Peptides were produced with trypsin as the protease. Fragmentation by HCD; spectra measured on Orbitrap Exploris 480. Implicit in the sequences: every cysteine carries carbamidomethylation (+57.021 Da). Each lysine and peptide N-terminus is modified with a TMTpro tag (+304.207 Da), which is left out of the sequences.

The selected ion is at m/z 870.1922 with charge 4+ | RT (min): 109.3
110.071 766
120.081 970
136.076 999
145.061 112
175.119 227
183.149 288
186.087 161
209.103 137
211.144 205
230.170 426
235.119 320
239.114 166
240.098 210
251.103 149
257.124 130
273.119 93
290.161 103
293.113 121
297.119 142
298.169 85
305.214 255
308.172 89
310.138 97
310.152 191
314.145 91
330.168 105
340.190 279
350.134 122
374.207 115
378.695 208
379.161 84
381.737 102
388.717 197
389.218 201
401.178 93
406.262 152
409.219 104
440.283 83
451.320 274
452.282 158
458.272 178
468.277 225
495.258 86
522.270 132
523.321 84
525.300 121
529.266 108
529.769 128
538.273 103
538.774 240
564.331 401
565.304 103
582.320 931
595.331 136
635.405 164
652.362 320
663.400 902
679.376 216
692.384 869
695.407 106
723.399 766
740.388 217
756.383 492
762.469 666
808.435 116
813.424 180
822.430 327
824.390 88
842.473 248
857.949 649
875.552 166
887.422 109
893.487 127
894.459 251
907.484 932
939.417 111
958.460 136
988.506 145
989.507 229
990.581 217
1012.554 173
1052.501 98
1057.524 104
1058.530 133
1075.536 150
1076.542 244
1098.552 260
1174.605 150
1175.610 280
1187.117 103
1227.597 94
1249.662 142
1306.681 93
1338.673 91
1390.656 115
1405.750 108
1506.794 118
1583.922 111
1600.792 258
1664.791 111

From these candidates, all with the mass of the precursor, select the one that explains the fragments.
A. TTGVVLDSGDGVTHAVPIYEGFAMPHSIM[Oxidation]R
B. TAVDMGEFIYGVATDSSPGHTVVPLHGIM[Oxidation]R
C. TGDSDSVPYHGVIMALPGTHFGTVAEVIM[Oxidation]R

A
Matched ions (b and y): 23 for A, 3 for B and 4 for C.

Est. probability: 99%
Marked peaks: immonium H at 110.071, immonium F at 120.081, immonium Y at 136.076, internal SG at 145.061, y1+ at 175.119, internal PI-CO at 183.149, internal HA at 209.103, internal PI at 211.144, internal PH at 235.119, internal TH at 239.114, internal YE at 293.113, y5-CH4SO++ at 298.169, cleaved tag at 305.214, internal HAV at 308.172, internal THA at 310.152, y5++ at 330.168, internal YEG at 350.134, internal PIY at 374.207, y6++ at 378.695, b1+ at 406.262, internal VTHA at 409.219, y4-CH4SO+ at 458.272, y4+ at 522.270, b3+ at 564.331, y5-CH4SO+ at 595.331, a4+ at 635.405, b4+ at 663.400, y6-CH4SO+ at 692.384, y6+ at 756.383, b5+ at 762.469, b14-H2O++ at 813.424, b14++ at 822.430, y14-NH3++ at 824.390, b15++ at 857.949, b6+ at 875.552, y7+ at 887.422, y8-CH4SO+ at 894.459, b16++ at 907.484, y8+ at 958.460, b7+ at 990.581, b18++ at 1012.554, y10-CH4SO+ at 1098.552, b21++ at 1187.117, y11-CH4SO+ at 1227.597, b10+ at 1249.662, b11+ at 1306.681, y12-CH4SO+ at 1390.656, b12+ at 1405.750, b13+ at 1506.794, y14-CH4SO+ at 1600.792, y14+ at 1664.791